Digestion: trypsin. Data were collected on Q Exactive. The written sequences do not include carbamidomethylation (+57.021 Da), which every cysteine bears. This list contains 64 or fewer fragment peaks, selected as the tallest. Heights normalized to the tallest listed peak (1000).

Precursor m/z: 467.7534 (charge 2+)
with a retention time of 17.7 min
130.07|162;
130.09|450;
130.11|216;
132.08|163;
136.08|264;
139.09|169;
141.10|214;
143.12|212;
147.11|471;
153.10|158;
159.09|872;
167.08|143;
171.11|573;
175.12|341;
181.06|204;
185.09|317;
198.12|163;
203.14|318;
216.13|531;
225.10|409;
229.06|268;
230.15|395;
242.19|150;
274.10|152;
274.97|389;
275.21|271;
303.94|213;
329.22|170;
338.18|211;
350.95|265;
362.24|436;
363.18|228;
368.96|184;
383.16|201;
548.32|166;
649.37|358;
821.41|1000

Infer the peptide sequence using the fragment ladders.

The precursor ion at m/z 467.7534 carries charge 2+, so its neutral mass is 933.492 Da.

From a start of water plus a proton (19.018), the y ions read from the C-terminal end:
y1 147.11: +128.09 = K
y2 275.21: +128.10 = K
y3 362.24: +87.03 = S
y4 548.32: +186.08 = W
y5 649.37: +101.05 = T
y7 821.41: +172.04 = a gap (could be D + G, in either order)
MH+ minus the last y ion: 113.09 = L/I

So far the sequence reads L(172.04 Da)TWSKK, with masses in place of the unread parts. Leu and Ile weigh the same, so both are written L.

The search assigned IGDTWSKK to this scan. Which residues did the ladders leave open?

The gap of 172.04 is GD, calculated 172.048.
The peptide's calculated mass is 933.492 Da.

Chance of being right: 99%
Fragment ions: y7 = 821.41; imm. W = 159.09; b2 = 171.11; int. SK = 216.13; y1 = 147.11; y1-NH3 = 130.09; y3 = 362.24; y5 = 649.37; y2 = 275.21; a2 = 143.12; y4 = 548.32; int. SK-H2O = 198.12; b2-H2O = 153.10; int. GDT = 274.10